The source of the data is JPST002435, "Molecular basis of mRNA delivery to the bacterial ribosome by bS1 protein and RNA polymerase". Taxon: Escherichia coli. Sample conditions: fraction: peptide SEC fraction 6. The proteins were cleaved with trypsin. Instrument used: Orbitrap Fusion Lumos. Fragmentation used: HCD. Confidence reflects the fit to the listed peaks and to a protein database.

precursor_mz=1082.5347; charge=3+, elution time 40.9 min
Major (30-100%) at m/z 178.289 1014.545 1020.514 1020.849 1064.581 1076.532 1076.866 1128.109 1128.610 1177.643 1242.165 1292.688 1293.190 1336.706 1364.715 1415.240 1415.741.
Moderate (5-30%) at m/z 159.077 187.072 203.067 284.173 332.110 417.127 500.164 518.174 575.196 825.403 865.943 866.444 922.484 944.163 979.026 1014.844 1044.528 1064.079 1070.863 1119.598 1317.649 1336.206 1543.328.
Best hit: DAN(deam)DTGSTEVQVALLTAQINHLQGHFAEHK
How sure: fairly high, 95%
PTMs: deamidation on N3
Formula: C139H217N41O49
Theoretical neutral mass: 3244.5749 Da
Protein: Small ribosomal subunit protein uS15 (rpsO, Q8X9M2)
Position in protein: 18-47
Measured neutral mass: 3244.582 Da
Residues the ladder does not order: D1-A2, N3-D4, T16-I19, N20-Q23, G24-E28, H29-K30
Ions assigned: 159.077 [a2] | 187.072 [b2] | 284.173 [y2] | 332.110 [N(deam)DT internal] | 417.127 [b4] | 500.164 [b5-18] | 518.174 [b5] | 575.196 [b6] | 825.403 [y7] | 865.943 [y15^2] | 866.444 [y15^2 13C] | 922.484 [y16^2] | 979.026 [y17^2] | 1014.545 [y18^2] | 1020.514 [y28^3] | 1020.849 [y28^3 13C] | 1064.079 [y19^2] | 1064.581 [y19^2 13C] | 1076.532 [parent-18^3] | 1076.866 [parent-17^3] | 1119.598 [y20-17^2] | 1128.109 [y20^2] | 1128.610 [y20^2 13C] | 1177.643 [y21^2] | 1242.165 [y22^2] | 1292.688 [y23^2] | 1293.190 [y23^2 13C] | 1317.649 [y11] | 1336.206 [y24^2] | 1336.706 [y24^2 13C] | 1364.715 [y25^2] | 1415.240 [y26^2] | 1415.741 [y26^2 13C]